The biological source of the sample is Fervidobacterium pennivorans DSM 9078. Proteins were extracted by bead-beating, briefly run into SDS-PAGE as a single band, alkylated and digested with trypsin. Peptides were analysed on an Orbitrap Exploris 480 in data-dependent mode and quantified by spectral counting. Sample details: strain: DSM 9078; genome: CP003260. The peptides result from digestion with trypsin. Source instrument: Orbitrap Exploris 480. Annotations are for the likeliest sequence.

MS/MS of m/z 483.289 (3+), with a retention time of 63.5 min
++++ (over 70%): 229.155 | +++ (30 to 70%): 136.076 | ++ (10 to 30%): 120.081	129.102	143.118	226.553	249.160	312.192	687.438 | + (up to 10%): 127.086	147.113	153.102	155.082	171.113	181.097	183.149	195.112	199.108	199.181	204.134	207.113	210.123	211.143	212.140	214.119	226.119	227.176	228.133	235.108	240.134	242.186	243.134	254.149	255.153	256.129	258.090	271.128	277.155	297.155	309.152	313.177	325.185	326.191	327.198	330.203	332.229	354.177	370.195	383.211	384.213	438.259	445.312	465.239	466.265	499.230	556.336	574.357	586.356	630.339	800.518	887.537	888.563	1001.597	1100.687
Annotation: 129.102 [y1-H2O] | 136.076 [imm. Y] | 147.113 [y1] | 204.134 [y2] | 249.160 [a2] | 277.155 [b2] | 332.229 [y3] | 445.312 [y4] | 574.357 [y5] | 586.356 [y11++] | 687.438 [y6] | 800.518 [y7] | 1001.597 [y9]
Proposed peptide: IYAVNSLIELKGK (very high, 99%)
Modifications: none
Calculated monoisotopic mass: 1446.8446 Da
Share of listed intensity explained: 27%
Backbone bonds with an ion: 9 of 12
Observed mass: 1446.845 Da
Order taken from the database: I1-Y2, A3-V4, N5-S6